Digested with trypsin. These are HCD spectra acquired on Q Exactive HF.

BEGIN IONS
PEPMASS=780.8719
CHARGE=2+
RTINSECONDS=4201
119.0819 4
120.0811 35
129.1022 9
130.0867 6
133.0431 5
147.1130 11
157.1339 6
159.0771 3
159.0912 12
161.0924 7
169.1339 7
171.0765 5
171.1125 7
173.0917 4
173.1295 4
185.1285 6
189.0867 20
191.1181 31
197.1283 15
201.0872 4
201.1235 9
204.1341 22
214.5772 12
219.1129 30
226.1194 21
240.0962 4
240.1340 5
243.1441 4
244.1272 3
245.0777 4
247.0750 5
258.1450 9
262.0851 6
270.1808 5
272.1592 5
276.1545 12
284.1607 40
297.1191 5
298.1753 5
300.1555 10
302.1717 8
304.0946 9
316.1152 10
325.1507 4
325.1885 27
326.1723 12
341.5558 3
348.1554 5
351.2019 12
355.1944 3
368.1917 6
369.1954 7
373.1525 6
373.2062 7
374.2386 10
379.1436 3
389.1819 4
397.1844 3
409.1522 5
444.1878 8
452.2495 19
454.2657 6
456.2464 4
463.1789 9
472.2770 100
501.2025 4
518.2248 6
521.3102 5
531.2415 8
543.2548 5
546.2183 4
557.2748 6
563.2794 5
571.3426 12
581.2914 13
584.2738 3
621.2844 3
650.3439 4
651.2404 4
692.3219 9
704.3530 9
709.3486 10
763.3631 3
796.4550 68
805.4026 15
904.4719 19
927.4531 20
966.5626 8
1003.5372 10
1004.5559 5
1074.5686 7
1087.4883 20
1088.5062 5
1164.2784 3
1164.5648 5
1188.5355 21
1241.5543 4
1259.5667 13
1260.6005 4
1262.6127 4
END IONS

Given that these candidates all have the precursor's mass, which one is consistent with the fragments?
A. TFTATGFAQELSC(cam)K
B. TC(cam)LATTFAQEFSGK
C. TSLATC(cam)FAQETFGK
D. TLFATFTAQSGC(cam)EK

(C)

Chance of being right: 0.99
Identified fragments: 120.0811: imm F, 129.1022: y1-H2O, 130.0867: y1-NH3, 133.0431: imm C(cam), 147.1130: y1, 161.0924: a2, 171.0765: b2-H2O, 189.0867: b2, 204.1341: y2, 272.1592: int. SLA, 284.1607: b3-H2O, 302.1717: b3, 351.2019: y3, 355.1944: b4-H2O, 373.2062: b4, 379.1436: int. C(cam)FA, 409.1522: int. TC(cam)F, 452.2495: y4, 456.2464: b5-H2O, 563.2794: y5-H2O, 581.2914: y5, 621.2844: y11-H2O++, 692.3219: y6-NH3, 709.3486: y6, 763.3631: y7-NH3, 927.4531: y8, 1087.4883: y9, 1188.5355: y10, 1241.5543: y11-H2O, 1259.5667: y11
Probable second peptide in the scan: FAEDMGIPQVPVEK, charge 2, m/z 780.39; its peaks: 219.1129: b2, 276.1545: y2, 348.1554: b3, 463.1789: b4, 472.2770: y4, 571.3426: y5, 651.2404: b6, 796.4550: y7, 966.5626: y9, 1088.5062: b10